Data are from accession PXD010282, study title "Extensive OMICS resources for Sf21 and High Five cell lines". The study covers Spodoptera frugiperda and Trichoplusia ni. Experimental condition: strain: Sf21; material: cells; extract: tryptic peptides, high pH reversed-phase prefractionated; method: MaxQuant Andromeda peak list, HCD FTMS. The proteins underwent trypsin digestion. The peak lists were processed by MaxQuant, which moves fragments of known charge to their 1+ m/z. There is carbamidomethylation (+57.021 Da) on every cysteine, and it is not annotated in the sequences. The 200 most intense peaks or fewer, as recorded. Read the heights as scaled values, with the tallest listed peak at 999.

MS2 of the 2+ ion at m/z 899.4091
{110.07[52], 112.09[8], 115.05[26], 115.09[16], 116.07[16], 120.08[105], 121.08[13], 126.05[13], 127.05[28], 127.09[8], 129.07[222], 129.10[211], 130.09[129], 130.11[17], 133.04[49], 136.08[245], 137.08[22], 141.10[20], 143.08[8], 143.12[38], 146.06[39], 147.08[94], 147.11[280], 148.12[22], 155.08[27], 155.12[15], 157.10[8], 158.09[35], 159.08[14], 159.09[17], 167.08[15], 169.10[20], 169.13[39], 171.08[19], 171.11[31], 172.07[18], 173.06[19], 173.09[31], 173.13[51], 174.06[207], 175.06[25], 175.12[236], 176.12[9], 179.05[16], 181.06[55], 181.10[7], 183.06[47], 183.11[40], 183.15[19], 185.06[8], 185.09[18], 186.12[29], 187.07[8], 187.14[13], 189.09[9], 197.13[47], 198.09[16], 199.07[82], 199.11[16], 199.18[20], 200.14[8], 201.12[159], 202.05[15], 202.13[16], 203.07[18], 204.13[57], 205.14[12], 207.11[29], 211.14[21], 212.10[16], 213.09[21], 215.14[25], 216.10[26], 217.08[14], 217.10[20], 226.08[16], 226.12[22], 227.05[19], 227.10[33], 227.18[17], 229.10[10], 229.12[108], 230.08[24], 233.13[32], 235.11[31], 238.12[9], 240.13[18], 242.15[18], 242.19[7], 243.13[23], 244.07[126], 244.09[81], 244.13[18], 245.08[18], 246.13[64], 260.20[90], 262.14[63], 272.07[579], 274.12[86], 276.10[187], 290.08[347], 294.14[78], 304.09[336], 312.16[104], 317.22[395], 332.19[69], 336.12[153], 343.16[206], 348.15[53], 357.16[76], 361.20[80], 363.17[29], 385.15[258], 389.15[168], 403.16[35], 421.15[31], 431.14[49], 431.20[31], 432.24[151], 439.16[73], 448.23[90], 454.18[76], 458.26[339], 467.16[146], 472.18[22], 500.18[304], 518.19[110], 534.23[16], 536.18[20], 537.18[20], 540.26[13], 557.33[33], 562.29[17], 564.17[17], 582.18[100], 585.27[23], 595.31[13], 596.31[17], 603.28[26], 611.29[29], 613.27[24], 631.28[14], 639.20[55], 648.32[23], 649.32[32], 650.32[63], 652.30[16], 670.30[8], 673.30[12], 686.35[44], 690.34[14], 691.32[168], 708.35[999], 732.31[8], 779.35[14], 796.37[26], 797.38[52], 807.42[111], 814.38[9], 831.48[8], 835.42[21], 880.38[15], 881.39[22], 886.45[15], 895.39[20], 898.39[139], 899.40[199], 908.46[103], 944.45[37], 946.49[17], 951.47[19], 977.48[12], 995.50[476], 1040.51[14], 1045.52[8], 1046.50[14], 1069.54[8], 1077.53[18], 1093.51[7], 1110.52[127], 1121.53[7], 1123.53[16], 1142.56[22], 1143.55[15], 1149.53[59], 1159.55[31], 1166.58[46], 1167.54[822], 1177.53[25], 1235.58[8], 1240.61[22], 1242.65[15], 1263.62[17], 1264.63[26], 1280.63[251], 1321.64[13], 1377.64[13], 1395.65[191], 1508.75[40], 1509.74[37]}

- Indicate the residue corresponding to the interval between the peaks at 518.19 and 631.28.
  Observed 113.09, residue mass 113.08, matched to leucine or isoleucine (L/I).

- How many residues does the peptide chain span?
  Peptide length = 15 residues.

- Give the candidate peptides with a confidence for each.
  * ECLDIGDSTVPYSWR	99%

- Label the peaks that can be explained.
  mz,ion
112.09,R-NH3 immonium
133.04,C(cam) immonium
136.08,Y immonium
137.08,Y immonium isotope
143.12,internal-IG-CO
158.09,y1-NH3
159.09,W immonium
169.13,internal-VP-CO
171.08,internal-ST-H2O
171.11,internal-IG
173.06,internal-GD
173.13,internal-TV-CO
175.12,y1
176.12,y1 isotope
183.11,internal-TV-H2O
185.06,internal-DS-H2O
189.09,internal-ST
197.13,internal-VP
201.12,internal-TV
202.13,internal-TV isotope
203.07,internal-DS
229.12,internal-LD
246.13,internal-CL-CO
272.07,b2-H2O
274.12,internal-CL
290.08,b2
348.15,internal-PYS
361.20,y2
385.15,b3-H2O
389.15,internal-CLD
403.16,b3
431.20,y3-NH3
448.23,y3
500.18,b4-H2O
518.19,b4
534.23,internal-PYSW
603.28,a5
611.29,y4
613.27,b5-H2O
631.28,b5
690.34,y5-H2O
691.32,y5-NH3
708.35,y5
807.42,y6
899.40,parent++
908.46,y7
977.48,y8-H2O
995.50,y8
1110.52,y9
1149.53,y10-H2O
1167.54,y10
1280.63,y11
1377.64,y12-H2O
1395.65,y12
1508.75,y13

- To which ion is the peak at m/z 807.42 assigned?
  The ion y6 accounts for m/z 807.42: the last 6 residues (VPYSWR), charge 1+.

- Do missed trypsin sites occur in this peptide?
  No site was missed.

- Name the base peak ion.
  m/z 708.35 is labelled y5, which refers to the last 5 residues (PYSWR), charge 1+.

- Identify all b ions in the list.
  b2, b3, b4 and b5.